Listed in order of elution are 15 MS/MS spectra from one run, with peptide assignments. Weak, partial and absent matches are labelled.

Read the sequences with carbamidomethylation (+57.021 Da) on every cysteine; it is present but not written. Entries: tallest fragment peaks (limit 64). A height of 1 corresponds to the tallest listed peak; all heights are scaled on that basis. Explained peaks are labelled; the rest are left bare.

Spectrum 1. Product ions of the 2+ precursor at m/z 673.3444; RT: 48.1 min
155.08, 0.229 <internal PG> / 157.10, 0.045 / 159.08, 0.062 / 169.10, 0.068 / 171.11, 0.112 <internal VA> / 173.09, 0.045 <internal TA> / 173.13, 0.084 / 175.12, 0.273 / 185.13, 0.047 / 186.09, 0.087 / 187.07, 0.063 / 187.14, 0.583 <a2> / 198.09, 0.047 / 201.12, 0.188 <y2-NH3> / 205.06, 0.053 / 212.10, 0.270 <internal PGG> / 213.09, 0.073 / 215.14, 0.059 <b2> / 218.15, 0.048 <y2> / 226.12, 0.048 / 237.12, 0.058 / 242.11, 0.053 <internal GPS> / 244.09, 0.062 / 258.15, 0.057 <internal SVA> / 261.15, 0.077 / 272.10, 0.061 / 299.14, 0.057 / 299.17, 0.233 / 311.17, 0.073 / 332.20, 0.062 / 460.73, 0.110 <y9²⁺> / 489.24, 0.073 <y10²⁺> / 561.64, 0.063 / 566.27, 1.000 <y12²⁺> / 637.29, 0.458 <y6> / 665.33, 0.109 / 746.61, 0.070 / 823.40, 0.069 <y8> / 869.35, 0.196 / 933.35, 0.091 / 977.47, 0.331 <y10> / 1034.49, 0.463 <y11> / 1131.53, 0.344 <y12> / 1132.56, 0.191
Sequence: TIPGGPSVACSTAK
ID confidence: strong, 95%
PTMs: only the fixed ones | Monoisotopic mass: 1344.6708 Da | Error: +2.6 ppm | Cleavages seen: 7 of 13

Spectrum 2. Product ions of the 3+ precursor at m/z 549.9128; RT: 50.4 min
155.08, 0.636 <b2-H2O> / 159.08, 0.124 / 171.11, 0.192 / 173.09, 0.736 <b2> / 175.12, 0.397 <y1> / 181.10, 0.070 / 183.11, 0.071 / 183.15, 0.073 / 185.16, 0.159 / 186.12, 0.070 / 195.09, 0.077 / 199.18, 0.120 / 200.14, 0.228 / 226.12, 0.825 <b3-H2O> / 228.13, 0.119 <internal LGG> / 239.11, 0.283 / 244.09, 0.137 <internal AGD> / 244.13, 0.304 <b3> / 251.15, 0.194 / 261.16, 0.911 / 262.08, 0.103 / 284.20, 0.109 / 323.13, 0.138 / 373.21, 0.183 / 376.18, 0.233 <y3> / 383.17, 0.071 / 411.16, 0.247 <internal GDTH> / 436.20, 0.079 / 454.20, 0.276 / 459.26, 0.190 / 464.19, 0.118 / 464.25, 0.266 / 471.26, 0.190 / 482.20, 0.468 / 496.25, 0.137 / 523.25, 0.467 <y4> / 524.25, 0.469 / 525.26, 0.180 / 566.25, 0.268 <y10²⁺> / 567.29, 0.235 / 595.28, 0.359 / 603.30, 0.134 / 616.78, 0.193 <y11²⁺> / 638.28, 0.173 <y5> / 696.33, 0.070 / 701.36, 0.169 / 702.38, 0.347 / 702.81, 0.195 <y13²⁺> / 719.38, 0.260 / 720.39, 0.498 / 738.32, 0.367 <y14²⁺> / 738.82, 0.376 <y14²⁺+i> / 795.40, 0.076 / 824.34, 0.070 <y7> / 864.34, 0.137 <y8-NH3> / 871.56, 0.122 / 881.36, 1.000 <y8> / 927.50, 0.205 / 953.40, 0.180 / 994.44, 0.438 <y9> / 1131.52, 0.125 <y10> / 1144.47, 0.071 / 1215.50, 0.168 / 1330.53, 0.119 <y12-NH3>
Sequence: ATAGDTHLGGEDFSNR
ID confidence: strong, 90%
PTMs: none | Monoisotopic mass: 1646.7285 Da | Error: -7.2 ppm | Cleavages seen: 11 of 15

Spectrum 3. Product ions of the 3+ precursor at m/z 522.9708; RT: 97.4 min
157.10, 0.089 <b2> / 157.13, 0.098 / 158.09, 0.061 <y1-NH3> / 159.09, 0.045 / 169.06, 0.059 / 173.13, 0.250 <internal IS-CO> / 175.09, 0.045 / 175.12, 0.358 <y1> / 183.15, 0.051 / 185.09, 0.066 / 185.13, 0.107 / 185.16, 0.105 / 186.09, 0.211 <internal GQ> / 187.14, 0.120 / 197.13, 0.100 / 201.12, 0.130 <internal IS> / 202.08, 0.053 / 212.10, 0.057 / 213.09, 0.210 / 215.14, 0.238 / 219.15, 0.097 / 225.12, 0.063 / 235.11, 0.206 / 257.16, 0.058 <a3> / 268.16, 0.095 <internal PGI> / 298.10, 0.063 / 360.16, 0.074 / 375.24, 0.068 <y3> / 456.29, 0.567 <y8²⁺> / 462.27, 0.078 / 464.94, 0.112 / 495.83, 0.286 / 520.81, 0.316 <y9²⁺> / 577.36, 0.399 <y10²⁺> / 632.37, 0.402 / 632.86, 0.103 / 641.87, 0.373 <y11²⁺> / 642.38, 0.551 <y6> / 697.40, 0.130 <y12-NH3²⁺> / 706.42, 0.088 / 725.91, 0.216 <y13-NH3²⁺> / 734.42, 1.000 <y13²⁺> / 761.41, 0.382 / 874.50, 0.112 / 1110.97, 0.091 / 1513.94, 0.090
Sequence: VGQEIEIRPGIISR
ID confidence: very strong, 99%
PTMs: none | Monoisotopic mass: 1565.8889 Da | Error: +1.0 ppm | Cleavages seen: 9 of 13

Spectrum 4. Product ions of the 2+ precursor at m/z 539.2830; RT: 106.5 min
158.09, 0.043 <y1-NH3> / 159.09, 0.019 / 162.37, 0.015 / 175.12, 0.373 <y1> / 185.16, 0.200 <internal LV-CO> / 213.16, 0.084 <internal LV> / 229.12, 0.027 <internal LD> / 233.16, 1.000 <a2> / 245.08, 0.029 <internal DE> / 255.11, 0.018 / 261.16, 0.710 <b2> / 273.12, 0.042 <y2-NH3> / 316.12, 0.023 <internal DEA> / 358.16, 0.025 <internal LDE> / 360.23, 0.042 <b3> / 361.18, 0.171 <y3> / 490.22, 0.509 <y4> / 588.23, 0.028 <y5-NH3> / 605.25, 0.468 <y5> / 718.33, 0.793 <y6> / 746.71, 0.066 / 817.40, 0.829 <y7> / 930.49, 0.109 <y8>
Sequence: FLVLDEADR
ID confidence: moderate, 80%
Could also be: FIVLDEADR, very weak, 20%
The I/L forms fit the peaks equally well.

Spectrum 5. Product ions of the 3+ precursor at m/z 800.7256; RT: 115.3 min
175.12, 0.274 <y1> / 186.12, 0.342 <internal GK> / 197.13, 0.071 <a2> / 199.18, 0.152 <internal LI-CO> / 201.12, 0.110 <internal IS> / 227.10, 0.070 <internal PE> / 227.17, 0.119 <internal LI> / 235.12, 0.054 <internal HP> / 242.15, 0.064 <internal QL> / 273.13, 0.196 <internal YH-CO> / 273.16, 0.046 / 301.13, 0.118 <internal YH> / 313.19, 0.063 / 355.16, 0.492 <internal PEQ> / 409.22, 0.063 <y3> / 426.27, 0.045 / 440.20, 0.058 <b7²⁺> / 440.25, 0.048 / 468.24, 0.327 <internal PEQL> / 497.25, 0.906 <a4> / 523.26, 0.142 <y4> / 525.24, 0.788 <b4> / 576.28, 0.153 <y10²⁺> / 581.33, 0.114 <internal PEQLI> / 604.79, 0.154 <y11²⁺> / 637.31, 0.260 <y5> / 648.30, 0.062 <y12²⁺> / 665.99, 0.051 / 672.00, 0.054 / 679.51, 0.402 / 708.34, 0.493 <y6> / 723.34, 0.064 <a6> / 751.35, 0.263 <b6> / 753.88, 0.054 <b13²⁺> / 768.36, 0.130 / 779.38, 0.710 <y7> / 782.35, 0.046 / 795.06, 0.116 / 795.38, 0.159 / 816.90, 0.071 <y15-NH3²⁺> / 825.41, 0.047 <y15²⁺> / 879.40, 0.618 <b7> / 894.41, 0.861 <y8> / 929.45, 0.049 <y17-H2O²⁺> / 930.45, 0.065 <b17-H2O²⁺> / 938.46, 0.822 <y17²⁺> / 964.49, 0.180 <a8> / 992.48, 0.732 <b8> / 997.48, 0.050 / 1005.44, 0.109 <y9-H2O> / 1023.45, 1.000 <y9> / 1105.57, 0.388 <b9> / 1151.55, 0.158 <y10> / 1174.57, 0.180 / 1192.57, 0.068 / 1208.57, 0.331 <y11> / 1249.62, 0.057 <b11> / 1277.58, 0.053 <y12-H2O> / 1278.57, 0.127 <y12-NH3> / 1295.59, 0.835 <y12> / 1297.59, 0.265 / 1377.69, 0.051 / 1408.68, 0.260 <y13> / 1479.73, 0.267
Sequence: (-17.03)-QLYHPEQLISGKEDAANNYAR
ID confidence: weak, 50%
Could also be: (-17.03)-QLYHPEQIISGKEDAANNYAR, weak, 50%
The I/L forms fit the peaks equally well.

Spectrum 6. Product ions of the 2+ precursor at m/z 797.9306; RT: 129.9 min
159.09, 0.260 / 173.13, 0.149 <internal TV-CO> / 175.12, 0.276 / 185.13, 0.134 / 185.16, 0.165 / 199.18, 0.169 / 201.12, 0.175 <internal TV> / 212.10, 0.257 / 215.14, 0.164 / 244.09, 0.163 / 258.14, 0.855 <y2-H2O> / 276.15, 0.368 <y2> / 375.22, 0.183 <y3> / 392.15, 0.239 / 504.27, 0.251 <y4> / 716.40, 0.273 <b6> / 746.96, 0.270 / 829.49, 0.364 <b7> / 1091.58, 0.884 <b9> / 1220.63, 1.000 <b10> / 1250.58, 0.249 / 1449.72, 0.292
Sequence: RPYTVVLFDEVEK
ID confidence: strong, 90%
PTMs: none | Monoisotopic mass: 1593.8403 Da | Error: +4.0 ppm | Cleavages seen: 5 of 12

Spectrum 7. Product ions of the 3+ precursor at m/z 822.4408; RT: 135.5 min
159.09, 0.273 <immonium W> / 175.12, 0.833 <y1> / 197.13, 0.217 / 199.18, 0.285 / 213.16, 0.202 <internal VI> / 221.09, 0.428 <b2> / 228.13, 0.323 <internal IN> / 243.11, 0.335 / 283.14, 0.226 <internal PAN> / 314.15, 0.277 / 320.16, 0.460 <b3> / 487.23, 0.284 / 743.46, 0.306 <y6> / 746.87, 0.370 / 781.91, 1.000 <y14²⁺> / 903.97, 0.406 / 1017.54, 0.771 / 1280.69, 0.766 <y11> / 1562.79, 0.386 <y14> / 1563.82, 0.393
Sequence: YGVINLDKPANPSSHEVVAWIR
ID confidence: strong, 90%
PTMs: none | Monoisotopic mass: 2464.2863 Da | Error: +5.8 ppm | Cleavages seen: 6 of 21

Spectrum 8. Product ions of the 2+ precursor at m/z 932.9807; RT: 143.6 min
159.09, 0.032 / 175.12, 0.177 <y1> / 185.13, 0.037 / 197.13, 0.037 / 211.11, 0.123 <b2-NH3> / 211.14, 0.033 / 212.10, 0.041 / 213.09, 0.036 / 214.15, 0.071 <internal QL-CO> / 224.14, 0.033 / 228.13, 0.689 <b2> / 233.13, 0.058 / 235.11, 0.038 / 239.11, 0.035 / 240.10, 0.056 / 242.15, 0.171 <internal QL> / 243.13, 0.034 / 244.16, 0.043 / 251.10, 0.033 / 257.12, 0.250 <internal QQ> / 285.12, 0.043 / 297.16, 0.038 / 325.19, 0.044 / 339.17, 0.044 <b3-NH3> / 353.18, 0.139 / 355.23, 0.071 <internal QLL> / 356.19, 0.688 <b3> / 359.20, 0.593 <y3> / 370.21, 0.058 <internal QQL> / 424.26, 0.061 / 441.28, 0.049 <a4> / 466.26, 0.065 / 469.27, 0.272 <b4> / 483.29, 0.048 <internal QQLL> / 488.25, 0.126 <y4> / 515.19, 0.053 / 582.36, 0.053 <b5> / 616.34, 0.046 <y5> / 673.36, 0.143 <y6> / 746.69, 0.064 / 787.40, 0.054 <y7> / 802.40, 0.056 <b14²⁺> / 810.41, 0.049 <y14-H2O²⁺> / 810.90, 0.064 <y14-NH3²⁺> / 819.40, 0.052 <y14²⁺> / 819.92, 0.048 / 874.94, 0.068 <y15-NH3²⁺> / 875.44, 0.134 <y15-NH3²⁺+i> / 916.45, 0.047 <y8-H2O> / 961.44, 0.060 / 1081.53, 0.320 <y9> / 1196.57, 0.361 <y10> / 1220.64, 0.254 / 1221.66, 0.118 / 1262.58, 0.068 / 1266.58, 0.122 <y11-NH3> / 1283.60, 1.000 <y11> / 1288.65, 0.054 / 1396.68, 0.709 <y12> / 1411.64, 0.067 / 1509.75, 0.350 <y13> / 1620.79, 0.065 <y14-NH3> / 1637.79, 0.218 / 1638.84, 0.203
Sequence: VQQLLSDFFNGKEPSR
ID confidence: very strong, 99%
PTMs: none | Monoisotopic mass: 1863.9479 Da | Error: -0.6 ppm | Cleavages seen: 13 of 15

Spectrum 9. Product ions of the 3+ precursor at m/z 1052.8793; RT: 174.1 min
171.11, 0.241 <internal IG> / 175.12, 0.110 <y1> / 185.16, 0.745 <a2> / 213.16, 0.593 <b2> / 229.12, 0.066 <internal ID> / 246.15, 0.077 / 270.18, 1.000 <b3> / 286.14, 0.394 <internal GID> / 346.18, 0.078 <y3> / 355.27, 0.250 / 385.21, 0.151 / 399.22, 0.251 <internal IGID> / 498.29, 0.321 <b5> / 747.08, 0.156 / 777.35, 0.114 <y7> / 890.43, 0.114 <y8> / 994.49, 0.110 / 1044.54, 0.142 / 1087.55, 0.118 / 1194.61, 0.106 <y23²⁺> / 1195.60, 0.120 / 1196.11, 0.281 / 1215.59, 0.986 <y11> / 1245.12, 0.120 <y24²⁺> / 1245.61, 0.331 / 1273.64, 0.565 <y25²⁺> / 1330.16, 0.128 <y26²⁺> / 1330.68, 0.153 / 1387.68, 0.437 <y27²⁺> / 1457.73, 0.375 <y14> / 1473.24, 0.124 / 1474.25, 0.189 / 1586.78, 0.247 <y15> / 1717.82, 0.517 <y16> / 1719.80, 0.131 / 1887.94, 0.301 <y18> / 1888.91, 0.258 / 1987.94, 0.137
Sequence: VIGIDLGTTNSVVAVMEGGKPEVITNSEGNR
ID confidence: very strong, 99%
PTMs: none | Monoisotopic mass: 3155.6132 Da | Error: +0.9 ppm | Cleavages seen: 16 of 30

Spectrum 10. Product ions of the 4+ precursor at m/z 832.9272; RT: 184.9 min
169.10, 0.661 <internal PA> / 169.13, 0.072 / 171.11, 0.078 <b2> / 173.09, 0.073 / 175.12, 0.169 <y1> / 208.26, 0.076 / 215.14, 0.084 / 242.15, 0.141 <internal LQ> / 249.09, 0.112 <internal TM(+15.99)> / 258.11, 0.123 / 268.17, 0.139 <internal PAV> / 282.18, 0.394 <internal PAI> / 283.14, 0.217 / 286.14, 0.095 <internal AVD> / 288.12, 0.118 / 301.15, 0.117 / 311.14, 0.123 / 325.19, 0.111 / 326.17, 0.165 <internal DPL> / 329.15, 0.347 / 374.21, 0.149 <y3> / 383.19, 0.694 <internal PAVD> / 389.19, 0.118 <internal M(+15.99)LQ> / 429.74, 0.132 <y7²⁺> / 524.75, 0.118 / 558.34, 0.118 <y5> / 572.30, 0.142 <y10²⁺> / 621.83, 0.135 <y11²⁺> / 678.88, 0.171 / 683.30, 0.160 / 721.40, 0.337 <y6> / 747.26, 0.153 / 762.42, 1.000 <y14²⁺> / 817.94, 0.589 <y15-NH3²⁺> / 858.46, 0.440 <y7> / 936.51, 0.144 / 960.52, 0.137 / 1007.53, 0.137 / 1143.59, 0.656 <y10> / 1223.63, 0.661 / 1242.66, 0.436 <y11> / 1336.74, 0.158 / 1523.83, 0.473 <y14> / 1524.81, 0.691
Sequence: GIYPAVDPLDSTSTM(+15.99)LQPAIVGEVHYAIAQR
ID confidence: strong, 90%
PTMs: oxidation on M15 | Monoisotopic mass: 3327.6809 Da | Error: -0.4 ppm | Cleavages seen: 9 of 30

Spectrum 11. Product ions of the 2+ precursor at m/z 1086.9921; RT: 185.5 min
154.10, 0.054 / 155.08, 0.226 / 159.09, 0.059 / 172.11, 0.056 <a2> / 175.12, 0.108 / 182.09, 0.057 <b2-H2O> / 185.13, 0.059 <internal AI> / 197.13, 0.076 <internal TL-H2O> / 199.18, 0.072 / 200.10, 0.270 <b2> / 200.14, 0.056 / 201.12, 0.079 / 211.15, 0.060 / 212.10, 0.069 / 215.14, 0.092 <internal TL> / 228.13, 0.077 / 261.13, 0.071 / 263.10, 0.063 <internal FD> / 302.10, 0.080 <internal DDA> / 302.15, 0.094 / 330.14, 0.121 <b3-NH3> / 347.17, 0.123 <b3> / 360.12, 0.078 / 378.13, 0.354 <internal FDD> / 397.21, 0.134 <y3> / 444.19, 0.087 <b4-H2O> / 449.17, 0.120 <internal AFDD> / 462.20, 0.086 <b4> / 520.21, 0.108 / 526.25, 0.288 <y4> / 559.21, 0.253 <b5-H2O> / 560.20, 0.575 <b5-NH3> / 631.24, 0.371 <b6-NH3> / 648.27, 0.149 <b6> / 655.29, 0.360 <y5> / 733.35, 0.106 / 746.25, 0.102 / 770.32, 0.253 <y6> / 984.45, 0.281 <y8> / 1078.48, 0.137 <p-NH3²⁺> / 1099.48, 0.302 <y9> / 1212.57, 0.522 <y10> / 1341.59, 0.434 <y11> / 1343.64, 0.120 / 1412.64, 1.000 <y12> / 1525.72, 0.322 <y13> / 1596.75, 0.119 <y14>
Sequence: QAFDDAIAELDTLDEESYK
ID confidence: very strong, 99%
PTMs: none | Monoisotopic mass: 2171.9746 Da | Error: -2.3 ppm | Cleavages seen: 14 of 18

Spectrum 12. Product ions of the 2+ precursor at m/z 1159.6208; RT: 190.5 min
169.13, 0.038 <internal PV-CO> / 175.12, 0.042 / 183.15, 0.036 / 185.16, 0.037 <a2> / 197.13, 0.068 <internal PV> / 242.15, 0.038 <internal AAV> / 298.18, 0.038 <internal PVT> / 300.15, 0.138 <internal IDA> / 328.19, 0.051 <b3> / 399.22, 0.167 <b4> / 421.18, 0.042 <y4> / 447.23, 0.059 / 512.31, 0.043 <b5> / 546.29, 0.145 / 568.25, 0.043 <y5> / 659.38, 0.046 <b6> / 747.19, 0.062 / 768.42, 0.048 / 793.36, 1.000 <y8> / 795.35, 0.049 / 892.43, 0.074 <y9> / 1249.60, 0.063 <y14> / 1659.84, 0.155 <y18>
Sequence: VIDALFPVTLGGTAAVPGAFGCGK
ID confidence: strong, 90%
PTMs: only the fixed ones | Monoisotopic mass: 2317.2140 Da | Error: +5.6 ppm | Cleavages seen: 9 of 23

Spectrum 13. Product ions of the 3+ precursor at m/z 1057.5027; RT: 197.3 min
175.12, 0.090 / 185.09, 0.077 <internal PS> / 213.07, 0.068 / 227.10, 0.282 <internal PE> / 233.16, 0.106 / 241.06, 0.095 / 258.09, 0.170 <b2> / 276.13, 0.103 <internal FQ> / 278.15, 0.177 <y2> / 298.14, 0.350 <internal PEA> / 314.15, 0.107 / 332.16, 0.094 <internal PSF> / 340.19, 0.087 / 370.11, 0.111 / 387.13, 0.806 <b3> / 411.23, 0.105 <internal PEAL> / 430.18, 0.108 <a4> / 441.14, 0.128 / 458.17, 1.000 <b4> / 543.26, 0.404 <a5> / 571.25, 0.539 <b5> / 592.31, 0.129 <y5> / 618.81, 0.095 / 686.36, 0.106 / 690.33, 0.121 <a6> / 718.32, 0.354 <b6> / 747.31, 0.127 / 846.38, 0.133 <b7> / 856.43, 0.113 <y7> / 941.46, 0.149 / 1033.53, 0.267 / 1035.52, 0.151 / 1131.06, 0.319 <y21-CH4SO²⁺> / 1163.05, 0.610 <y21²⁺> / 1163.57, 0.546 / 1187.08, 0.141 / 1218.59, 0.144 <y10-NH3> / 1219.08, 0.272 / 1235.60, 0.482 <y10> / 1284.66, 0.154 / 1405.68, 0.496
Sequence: CPEALFQPSFLGM(+15.99)EAAGIHELTYNSIMK
ID confidence: strong, 90%
PTMs: oxidation on M13 | Monoisotopic mass: 3169.4923 Da | Error: -1.9 ppm | Cleavages seen: 10 of 27

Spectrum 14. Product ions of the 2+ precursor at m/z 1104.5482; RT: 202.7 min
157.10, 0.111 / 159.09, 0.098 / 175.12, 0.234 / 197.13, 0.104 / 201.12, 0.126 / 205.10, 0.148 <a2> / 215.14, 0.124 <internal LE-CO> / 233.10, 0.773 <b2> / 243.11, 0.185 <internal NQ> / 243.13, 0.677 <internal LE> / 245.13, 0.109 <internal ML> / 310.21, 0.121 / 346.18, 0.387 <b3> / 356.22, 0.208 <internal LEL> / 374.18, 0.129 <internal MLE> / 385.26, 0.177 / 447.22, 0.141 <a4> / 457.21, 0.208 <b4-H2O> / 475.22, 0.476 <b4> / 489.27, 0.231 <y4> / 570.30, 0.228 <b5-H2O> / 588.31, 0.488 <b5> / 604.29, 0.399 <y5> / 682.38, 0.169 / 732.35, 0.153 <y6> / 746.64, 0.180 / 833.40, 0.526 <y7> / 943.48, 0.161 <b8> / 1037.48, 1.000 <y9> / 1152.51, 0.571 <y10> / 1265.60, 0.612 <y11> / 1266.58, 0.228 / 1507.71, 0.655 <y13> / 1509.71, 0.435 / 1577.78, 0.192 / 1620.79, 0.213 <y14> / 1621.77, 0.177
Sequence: TMLELLNQLDGFTQDDNIK
ID confidence: very strong, 99%
PTMs: none | Monoisotopic mass: 2207.0780 Da | Error: +1.7 ppm | Cleavages seen: 12 of 18

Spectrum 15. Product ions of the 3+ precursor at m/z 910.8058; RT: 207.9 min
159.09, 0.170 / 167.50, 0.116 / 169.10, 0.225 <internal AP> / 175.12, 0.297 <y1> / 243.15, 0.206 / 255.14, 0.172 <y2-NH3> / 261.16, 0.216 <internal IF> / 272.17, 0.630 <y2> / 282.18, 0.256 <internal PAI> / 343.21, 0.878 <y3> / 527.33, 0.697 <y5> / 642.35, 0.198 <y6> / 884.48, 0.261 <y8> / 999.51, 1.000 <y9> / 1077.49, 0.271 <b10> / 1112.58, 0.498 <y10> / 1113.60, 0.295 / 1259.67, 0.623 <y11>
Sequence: TAFDKAEENAPAIIFIDEIDAIAPR
ID confidence: strong, 90%
PTMs: none | Monoisotopic mass: 2729.3912 Da | Error: +1.6 ppm | Cleavages seen: 10 of 24

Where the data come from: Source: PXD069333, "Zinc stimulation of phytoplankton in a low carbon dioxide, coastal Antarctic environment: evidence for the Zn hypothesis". The protease used was trypsin. Source instrument: Orbitrap Fusion.